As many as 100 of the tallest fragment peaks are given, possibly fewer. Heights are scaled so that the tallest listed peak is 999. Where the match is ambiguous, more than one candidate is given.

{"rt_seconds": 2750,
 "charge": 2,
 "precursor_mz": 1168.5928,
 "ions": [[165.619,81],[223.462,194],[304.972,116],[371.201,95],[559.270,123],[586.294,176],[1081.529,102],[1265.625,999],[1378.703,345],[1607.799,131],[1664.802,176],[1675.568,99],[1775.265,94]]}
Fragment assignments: 371.20 -> y3 +HSK | 586.29 -> y5 +SQ | 1081.53 -> y10 | 1265.63 -> y12 +PS | 1378.70 -> y13 +L | 1607.80 -> y16 +SAA | 1664.80 -> y17 +G | 559.27 -> b6
Ranking:
- LSASEALGSAALPSHSSAISQHSK (fairly confident)
Formula: C98H162N30O36 | Calculated monoisotopic mass: 2335.1768 Da | Backbone bonds with an ion: 8 of 23 | Protein match: Alpha-ketoglutarate dehydrogenase component 4 (Kgd4, Q9CQX8) | Location: 33-56 | Neutral mass: 2335.171 Da | Residues the ladder does not order: L1-A6, S9-A11, P13-S14, H15-I19, S20-Q21, H22-K24

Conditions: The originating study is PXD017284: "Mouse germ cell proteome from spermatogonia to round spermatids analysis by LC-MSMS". The sample comes from Mus musculus. Sample details: material: male germ cells; fraction: fraction 4. The peptides result from digestion with trypsin. Instrument: Q Exactive HF, HCD.